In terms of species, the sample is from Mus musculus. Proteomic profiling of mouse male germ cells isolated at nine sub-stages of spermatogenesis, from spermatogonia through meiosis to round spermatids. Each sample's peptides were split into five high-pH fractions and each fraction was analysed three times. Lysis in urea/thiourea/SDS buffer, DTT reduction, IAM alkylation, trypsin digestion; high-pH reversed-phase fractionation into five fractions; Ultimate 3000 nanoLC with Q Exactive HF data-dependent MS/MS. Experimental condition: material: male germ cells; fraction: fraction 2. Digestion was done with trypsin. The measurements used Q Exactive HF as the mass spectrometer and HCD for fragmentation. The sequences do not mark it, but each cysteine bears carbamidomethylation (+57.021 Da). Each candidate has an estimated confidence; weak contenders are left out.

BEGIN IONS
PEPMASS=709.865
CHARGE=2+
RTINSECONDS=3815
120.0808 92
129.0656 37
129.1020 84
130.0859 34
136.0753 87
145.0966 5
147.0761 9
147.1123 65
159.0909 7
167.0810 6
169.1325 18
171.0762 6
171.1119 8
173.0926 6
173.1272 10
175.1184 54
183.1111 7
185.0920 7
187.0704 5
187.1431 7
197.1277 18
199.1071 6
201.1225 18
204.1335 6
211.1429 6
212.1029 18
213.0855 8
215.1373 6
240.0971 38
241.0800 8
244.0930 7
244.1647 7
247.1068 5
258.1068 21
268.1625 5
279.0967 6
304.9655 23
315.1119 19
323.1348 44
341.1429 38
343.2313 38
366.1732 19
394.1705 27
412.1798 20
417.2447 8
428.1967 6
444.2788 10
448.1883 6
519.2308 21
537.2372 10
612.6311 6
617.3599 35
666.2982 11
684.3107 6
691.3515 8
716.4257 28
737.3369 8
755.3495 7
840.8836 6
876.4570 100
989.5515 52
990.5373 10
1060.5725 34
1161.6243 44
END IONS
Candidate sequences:
- EQTALCVSILER [very high]
Theoretical neutral mass: 1417.7235 Da | Intensity explained: 35% | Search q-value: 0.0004 | Protein's organism: Mus musculus | Order taken from the database: E1-Q2, S8-I9, L10-E11
Assigned peaks: y1 = 175.1184, y3 = 417.2447, y5 = 617.3599, y6 = 716.4257, y7 = 876.4570, y8 = 989.5515, y9 = 1060.5725, y10 = 1161.6243, b2 = 258.1068, b2-H2O = 240.0971, b2-NH3 = 241.0800, b3-H2O = 341.1429, b4-H2O = 412.1798